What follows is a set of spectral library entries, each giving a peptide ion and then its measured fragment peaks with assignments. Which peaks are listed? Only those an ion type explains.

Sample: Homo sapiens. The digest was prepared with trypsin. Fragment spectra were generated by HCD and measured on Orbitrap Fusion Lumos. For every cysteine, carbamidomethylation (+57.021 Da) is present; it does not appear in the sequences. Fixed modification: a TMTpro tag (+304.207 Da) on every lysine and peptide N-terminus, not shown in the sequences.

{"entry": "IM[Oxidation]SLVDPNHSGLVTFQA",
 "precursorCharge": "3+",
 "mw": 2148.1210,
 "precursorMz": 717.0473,
 "peaks": {"110.071": [23, "imm H"],"120.081": [100, "imm F"],"200.103": [39, "y2-18"],"201.087": [39, "y2-17"],"218.113": [18, "y2"],"221.128": [28, "internal TF-28"],"249.123": [9, "internal TF"],"276.134": [21, "internal FQ"],"305.214": [10, "tag ion"],"348.155": [9, "y3-17"],"390.303": [9, "a1"],"418.299": [26, "b1"],"565.334": [10, "b2"],"606.299": [14, "internal PNHSGL"],"634.356": [11, "b3-18"],"652.366": [30, "b3"],"664.354": [11, "b9^2+"],"707.870": [14, "b10^2+"],"727.375": [10, "b11-18^2+"],"736.381": [31, "b11^2+"],"736.882": [36, "b11^2+ M+1"],"765.451": [15, "b4"],"792.923": [42, "b12^2+"],"793.424": [49, "b12^2+ M+1"],"842.457": [12, "b13^2+"],"842.958": [23, "b13^2+ M+1"],"864.519": [10, "b5"],"883.975": [22, "b14-18^2+"],"884.477": [45, "b14-18^2+ M+1"],"915.547": [29, "b6-64"],"979.545": [54, "b6"],"1190.643": [12, "b8"]}}
Estimated confidence: very high, 99%

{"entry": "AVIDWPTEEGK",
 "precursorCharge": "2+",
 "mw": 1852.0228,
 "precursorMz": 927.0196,
 "peaks": {"305.214": [12, "tag ion"],"348.257": [6, "a1"],"376.251": [40, "b1"],"447.325": [6, "a2"],"451.320": [14, "y1"],"475.320": [42, "b2"],"508.341": [25, "y2"],"560.408": [4, "a3"],"588.404": [24, "b3"],"619.373": [3, "y3-18"],"637.385": [15, "y3"],"703.431": [100, "b4"],"766.426": [9, "y4"],"861.515": [18, "a5"],"867.475": [6, "y5"],"889.510": [32, "b5"],"918.015": [8, "precursor-18^2+"],"946.517": [5, "y6-18"],"964.526": [86, "y6"],"986.559": [2, "b6"],"1087.612": [3, "b7"],"1132.594": [5, "y7-18"],"1150.606": [57, "y7"],"1216.652": [7, "b8"],"1247.621": [3, "y8-18"],"1265.633": [19, "y8"],"1345.696": [8, "b9"],"1378.717": [15, "y9"],"1402.718": [3, "b10"],"1477.785": [11, "y10"]}}
Estimated confidence: very high, 99%

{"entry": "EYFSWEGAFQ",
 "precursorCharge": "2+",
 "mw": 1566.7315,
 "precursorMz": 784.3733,
 "peaks": {"120.081": [76, "imm F"],"147.076": [100, "y1"],"159.092": [68, "imm W"],"274.118": [9, "internal SW"],"277.118": [16, "y2-17"],"294.145": [78, "y2"],"316.129": [11, "internal WE"],"434.257": [35, "b1"],"597.322": [36, "b2"],"716.396": [14, "a3"],"744.390": [49, "b3"],"803.427": [6, "a4"],"813.410": [39, "b4-18"],"831.421": [71, "b4"],"989.508": [10, "a5"],"999.487": [12, "b5-18"],"1017.494": [29, "b5"],"1018.497": [29, "b5 M+1"],"1118.550": [7, "a6"],"1146.546": [13, "b6"],"1203.563": [16, "b7"]}}
Estimated confidence: very high, 99%

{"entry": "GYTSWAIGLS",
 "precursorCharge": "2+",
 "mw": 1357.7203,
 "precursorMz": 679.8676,
 "peaks": {"143.118": [19, "internal IG-28"],"157.134": [7, "internal AI-28"],"159.092": [72, "imm W"],"171.113": [9, "internal IG"],"185.129": [4, "internal AI"],"201.123": [4, "y2-18"],"219.134": [9, "y2"],"242.150": [6, "internal AIG"],"256.108": [5, "internal SW-18"],"258.124": [3, "internal WA"],"258.145": [11, "y3-18"],"274.119": [5, "internal SW"],"276.156": [2, "y3"],"284.197": [3, "internal IGL"],"362.236": [4, "b1"],"497.305": [3, "a2"],"525.300": [14, "b2"],"608.336": [4, "b3-18"],"626.347": [29, "b3"],"685.385": [4, "a4"],"695.369": [47, "b4-18"],"713.379": [86, "b4"],"871.463": [18, "a5"],"881.448": [14, "b5-18"],"899.458": [41, "b5"],"942.500": [7, "a6"],"952.485": [7, "b6-18"],"970.495": [100, "b6"],"1083.578": [10, "b7"],"1140.599": [15, "b8"]}}
Estimated confidence: very high, 99%

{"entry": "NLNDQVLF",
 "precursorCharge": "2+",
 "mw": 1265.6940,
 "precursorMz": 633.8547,
 "peaks": {"120.081": [16, "imm F"],"166.086": [18, "y1"],"279.170": [34, "y2"],"305.214": [9, "tag ion"],"343.161": [11, "internal LND"],"358.136": [5, "internal NDQ"],"419.258": [100, "b1"],"504.347": [7, "a2"],"532.342": [64, "b2"],"646.385": [51, "b3"],"761.411": [67, "b4"],"861.475": [14, "a5"],"872.448": [8, "b5-17"],"889.470": [97, "b5"],"960.541": [8, "a6"],"988.538": [18, "b6"]}}
Estimated confidence: very high, 99%